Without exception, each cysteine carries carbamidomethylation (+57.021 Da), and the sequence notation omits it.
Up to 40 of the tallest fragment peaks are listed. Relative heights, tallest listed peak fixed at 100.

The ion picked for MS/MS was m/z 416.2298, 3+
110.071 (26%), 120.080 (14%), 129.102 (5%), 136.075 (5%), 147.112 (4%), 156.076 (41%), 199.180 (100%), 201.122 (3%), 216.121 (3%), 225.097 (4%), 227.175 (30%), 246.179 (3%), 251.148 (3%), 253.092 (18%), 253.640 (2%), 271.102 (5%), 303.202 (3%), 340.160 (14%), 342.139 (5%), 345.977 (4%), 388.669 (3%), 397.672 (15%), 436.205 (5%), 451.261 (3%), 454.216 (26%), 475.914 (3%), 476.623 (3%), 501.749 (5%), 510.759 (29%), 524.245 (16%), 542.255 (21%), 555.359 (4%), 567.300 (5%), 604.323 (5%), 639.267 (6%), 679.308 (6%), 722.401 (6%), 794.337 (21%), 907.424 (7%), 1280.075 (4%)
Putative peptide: LLLLDHSLADH (99%)
Bond coverage: 9 of 10 | Protein: Zinc transporter ZIP5 (SLC39A5, Q6ZMH5) | Species: Homo sapiens
Peak labels: imm. H = 110.071, y1 = 156.076, a2 = 199.180, int(SL) = 201.122, int(HS) = 225.097, b2 = 227.175, y2-18 = 253.092, y2 = 271.102, y6^2+ = 340.160, y3 = 342.139, y7-18^2+ = 388.669, y7^2+ = 397.672, y8^2+ = 454.216, y9-18^2+ = 501.749, y9^2+ = 510.759, y5-18 = 524.245, y5 = 542.255, y10^2+ = 567.300, y6 = 679.308, y7 = 794.337, y8 = 907.424

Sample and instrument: The sample was taken from Homo sapiens. These are HCD spectra.